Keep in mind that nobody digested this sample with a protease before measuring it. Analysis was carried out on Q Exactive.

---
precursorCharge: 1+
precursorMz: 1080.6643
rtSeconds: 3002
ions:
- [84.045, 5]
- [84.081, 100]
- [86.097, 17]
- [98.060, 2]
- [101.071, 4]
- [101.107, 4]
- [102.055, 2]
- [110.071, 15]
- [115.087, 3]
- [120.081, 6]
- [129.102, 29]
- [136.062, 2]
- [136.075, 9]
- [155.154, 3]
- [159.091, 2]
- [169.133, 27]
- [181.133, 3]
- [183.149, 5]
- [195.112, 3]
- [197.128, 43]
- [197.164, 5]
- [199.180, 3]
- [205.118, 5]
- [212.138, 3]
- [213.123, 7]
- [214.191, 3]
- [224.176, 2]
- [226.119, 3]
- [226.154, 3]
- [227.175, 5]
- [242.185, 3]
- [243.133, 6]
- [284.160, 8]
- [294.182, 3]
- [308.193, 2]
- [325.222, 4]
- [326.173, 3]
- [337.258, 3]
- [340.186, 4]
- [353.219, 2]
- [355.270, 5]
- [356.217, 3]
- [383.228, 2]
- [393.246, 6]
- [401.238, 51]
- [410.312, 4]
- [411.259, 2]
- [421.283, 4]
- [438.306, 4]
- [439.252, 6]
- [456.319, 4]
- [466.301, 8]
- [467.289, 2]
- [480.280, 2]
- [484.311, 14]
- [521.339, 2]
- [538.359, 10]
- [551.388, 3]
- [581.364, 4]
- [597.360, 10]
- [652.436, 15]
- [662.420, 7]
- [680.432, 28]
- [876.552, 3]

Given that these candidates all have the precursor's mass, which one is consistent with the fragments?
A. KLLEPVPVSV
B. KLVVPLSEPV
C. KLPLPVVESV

KLLEPVPVSV, labeled A. The counts of b and y ions that match are 9 for A, 1 for B and 3 for C.

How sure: 99%
Fragment annotation: 84.081 [K-17 immonium], 401.238 [y_4], 680.432 [b_6], 86.097 [L/I immonium], 652.436 [a_6], 484.311 [b_4], 597.360 [y_6], 284.160 [PVS internal], 662.420 [b_6-18], 439.252 [LEPV internal], 393.246 [PVPV internal], 205.118 [y_2], 355.270 [b_3], 84.045 [E-18 immonium], 456.319 [a_4], 581.364 [b_5], 101.107 [a_1], 340.186 [LEP internal], 356.217 [LLE internal], 876.552 [b_8], 214.191 [a_2], 294.182 [PVP internal], 242.185 [b_2], 326.173 [EPV internal], 383.228 [y_4-18], 102.055 [E immonium], 480.280 [PVPVS internal]